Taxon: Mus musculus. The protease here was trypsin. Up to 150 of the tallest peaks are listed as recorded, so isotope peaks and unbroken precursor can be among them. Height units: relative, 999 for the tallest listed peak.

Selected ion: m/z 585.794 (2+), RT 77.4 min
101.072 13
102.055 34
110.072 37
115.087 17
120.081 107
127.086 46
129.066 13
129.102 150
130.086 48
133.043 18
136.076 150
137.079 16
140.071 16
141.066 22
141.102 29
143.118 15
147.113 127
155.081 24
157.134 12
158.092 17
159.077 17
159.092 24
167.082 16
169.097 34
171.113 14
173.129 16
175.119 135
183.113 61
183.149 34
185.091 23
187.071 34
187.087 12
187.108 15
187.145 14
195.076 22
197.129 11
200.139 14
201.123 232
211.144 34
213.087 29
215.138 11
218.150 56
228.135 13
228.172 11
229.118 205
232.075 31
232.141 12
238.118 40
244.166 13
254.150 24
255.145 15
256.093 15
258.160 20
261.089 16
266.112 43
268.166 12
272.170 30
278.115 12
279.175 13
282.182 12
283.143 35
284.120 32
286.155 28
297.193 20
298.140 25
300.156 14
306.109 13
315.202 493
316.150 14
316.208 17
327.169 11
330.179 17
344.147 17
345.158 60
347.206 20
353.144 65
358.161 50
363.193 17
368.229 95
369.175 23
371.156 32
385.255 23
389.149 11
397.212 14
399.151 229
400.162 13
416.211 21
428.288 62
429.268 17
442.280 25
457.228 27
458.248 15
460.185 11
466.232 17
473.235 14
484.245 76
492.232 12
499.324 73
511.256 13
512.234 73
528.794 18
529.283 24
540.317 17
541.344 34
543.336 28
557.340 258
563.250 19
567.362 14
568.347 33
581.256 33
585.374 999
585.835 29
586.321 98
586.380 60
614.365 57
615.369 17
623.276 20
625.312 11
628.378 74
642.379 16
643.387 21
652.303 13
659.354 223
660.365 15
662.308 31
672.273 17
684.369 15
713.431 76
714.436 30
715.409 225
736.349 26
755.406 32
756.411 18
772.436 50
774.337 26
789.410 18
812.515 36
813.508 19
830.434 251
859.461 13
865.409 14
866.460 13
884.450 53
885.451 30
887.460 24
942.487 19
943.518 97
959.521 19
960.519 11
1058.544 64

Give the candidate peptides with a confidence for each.
(pyro)-QTADIC(cam)ALPAK
Estimated confidence: 0.99
Could also be: none

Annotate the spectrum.
imm. Q	101.07
y1-H2O	129.10
y1-NH3	130.09
imm. C(cam)	133.04
y1	147.11
a2	185.09
b2-H2O	195.08
y2-H2O	200.14
y2-NH3	201.12
b2	213.09
y2	218.15
b3-H2O	266.11
int ALP	282.18
b3	284.12
y3-H2O	297.19
int ADI	300.16
y3	315.20
y3 isotope	316.21
y6^2	330.18
int IC(cam)A	345.16
a4	371.16
int DIC(cam)	389.15
b4	399.15
y4	428.29
int ADIC(cam)	460.19
y5	499.32
b5	512.23
y6	659.35
y7-NH3	755.41
y7-NH3 isotope	756.41
y7	772.44
y8	887.46
Probably mixed in: DLEVVATPVAR [z=2] - y1 175.12, b2 229.12, b3 358.16, y4 442.28, b4 457.23, y6 614.37, y7 713.43